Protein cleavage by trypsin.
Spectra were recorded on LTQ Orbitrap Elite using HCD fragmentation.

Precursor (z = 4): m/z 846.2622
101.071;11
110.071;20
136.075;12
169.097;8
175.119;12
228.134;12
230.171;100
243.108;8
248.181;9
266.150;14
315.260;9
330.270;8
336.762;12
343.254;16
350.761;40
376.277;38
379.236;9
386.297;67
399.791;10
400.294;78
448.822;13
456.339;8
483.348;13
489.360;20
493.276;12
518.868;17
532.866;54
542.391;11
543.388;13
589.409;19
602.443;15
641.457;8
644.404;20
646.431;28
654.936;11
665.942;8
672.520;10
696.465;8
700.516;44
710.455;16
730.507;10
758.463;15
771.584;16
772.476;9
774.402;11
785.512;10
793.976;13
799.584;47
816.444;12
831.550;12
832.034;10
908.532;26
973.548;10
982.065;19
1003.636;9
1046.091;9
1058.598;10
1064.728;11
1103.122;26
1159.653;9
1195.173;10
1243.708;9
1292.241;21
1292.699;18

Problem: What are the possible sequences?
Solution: {"[TMT6plex]-LK[TMT6plex]VPPAINQFTQALDRQTATQLLK[TMT6plex]": "99%"}

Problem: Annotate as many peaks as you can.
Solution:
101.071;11 [immonium Q]
110.071;20 [unknown]
136.075;12 [unknown]
169.097;8 [PA internal]
175.119;12 [unknown]
228.134;12 [IN internal]
230.171;100 [whole tag]
243.108;8 [NQ internal]
248.181;9 [unknown]
266.150;14 [PPA internal]
315.260;9 [a_1]
330.270;8 [unknown]
336.762;12 [unknown]
343.254;16 [b_1]
350.761;40 [b_2++]
376.277;38 [y_1]
379.236;9 [PPAI internal]
386.297;67 [unknown]
399.791;10 [unknown]
400.294;78 [b_3++]
448.822;13 [b_4++]
456.339;8 [unknown]
483.348;13 [unknown]
489.360;20 [y_2]
493.276;12 [PPAIN internal]
518.868;17 [unknown]
532.866;54 [b_6++]
542.391;11 [unknown]
543.388;13 [unknown]
589.409;19 [b_7++]
602.443;15 [y_3]
641.457;8 [unknown]
644.404;20 [y_9++]
646.431;28 [b_8++]
654.936;11 [unknown]
665.942;8 [unknown]
672.520;10 [a_2]
696.465;8 [unknown]
700.516;44 [b_2]
710.455;16 [b_9++]
730.507;10 [y_4]
758.463;15 [y_11++]
771.584;16 [a_3]
772.476;9 [unknown]
774.402;11 [unknown]
785.512;10 [unknown]
793.976;13 [y_12++]
799.584;47 [b_3]
816.444;12 [unknown]
831.550;12 [y_5]
832.034;10 [unknown]
908.532;26 [y_14++]
973.548;10 [y_15-NH3++]
982.065;19 [y_15++]
1003.636;9 [y_7]
1046.091;9 [y_16++]
1058.598;10 [unknown]
1064.728;11 [b_6]
1103.122;26 [y_17++]
1159.653;9 [y_18++]
1195.173;10 [y_19++]
1243.708;9 [y_20++]
1292.241;21 [y_21++]
1292.699;18 [unknown]

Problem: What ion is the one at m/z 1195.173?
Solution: That's y_19++ at m/z 1195.173, in other words the last 19 residues (AINQFTQALDRQTATQLLK), charge 2+.